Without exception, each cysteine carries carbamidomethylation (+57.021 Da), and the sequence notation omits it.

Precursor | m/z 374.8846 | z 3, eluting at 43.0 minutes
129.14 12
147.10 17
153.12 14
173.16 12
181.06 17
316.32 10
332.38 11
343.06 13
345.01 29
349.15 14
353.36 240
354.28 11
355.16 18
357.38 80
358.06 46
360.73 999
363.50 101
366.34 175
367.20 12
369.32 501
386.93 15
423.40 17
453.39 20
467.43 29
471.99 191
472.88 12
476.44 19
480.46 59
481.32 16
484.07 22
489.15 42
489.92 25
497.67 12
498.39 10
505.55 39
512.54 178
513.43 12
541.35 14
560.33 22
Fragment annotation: -
Top candidate: none found

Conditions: The sample was sourced from Bacillus subtilis subsp. subtilis str. 168. It compares small protein enrichment on small-pore solid phase material, alternative proteases to trypsin (Lys-C, Arg-C, chymotrypsin) and a proteogenomic search database, and applies the protocol to cells grown under 14 conditions. Enzyme used for proteolysis: trypsin. Tandem mass spectra were obtained by CID. Fragment m/z values are accurate only to about 0.5.